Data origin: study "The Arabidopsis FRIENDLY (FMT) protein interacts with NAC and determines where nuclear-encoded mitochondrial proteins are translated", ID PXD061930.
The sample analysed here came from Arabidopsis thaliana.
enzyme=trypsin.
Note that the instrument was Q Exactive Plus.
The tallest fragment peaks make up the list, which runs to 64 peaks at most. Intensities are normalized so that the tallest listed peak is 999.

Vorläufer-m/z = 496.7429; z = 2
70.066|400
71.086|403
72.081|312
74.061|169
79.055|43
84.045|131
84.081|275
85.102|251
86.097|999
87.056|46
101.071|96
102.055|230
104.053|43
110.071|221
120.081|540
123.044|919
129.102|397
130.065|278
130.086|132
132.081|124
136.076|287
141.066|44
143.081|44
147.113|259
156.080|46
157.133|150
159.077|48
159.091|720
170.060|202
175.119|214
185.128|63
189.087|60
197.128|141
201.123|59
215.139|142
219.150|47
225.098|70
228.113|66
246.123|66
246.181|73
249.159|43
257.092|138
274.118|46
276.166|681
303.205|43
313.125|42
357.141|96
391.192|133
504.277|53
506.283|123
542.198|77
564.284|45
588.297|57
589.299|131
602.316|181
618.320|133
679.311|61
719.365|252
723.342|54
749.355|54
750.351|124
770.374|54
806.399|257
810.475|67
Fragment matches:
- 175.119: y(1) +R
- 276.166: y(2) +T
- 391.192: y(3) +D
- 504.277: y(4) +I
- 618.320: y(5) +N
- 719.365: y(6) +T
- 806.399: y(7) +S
- 274.118: b(2) +WS
- 246.123: a(2)
- 74.061: imm(T)
- 86.097: imm(L/I)
- 87.056: imm(N)
- 159.091: imm(W)
Sequence: WSTNIDTR
Reliability: 99%
Chemical formula: C42H65N13O15; Calculated mass: 991.4723 Da; Mass error: -1.1 ppm; Matched intensity: 32%; Bond coverage: 7 of 7; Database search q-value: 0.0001; Observed mass: 991.471 Da